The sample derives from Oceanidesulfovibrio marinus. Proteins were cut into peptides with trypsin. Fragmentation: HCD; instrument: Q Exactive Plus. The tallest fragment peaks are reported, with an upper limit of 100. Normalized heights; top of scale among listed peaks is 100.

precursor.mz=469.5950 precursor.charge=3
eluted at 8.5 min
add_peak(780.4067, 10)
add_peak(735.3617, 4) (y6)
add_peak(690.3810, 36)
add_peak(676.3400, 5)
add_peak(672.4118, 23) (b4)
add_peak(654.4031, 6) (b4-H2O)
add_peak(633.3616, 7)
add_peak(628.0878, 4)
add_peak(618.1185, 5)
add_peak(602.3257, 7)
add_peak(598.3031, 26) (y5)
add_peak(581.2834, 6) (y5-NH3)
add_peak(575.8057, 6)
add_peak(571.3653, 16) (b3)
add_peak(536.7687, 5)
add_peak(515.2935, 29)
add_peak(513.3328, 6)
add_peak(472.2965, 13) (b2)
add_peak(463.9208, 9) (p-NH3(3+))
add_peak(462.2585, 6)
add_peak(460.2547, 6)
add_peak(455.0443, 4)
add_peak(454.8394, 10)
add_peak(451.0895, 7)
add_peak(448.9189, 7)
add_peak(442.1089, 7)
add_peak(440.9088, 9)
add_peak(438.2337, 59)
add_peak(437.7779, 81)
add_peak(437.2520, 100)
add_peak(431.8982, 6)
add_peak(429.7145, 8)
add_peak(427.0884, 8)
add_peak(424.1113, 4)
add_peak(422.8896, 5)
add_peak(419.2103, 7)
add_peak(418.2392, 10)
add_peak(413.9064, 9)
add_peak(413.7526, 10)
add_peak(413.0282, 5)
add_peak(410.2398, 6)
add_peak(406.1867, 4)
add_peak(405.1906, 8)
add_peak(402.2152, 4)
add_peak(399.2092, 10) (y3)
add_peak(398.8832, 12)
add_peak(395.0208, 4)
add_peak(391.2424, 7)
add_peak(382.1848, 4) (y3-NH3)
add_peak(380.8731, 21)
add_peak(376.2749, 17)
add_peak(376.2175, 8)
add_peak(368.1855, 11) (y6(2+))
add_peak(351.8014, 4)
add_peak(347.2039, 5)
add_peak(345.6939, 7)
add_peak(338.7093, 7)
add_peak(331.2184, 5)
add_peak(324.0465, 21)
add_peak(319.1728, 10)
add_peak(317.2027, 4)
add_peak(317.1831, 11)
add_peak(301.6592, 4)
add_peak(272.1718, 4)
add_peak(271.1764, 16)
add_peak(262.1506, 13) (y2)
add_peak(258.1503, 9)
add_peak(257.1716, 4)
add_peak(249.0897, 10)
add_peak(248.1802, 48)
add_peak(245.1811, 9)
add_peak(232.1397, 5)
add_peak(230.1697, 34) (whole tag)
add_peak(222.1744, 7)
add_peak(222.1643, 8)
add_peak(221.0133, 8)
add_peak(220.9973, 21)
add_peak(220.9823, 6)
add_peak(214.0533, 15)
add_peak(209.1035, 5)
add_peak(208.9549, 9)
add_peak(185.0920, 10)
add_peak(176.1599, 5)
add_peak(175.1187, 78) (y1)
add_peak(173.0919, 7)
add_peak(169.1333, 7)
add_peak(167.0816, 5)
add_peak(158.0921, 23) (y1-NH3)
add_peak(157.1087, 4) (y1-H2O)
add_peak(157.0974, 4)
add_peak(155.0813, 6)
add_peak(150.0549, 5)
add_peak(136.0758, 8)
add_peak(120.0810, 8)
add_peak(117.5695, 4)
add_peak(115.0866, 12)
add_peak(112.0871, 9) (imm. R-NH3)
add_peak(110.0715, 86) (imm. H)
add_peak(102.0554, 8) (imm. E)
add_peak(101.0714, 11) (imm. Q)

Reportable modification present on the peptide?
Yes. To be listed: a TMT 6/10/11-plex tag on the N-terminus.

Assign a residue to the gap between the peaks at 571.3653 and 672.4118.
Delta = 101.0465; match: threonine (T) (residue mass 101.0477).

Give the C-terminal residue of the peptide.
R (arginine).

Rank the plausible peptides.
[+229.1629]-IEVTHQAHSR
Confidence: 99%

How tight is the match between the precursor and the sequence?
The calculated m/z is 469.5949, so the error is +0.2 ppm.

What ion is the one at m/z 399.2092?
For m/z 399.2092, the assignment is y3: the last 3 residues (HSR), charge 1+.

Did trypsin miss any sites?
No missed cleavages.

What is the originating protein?
4-hydroxy-tetrahydrodipicolinate reductase (dapB, A0ABX6NEU1), residues 221 to 230.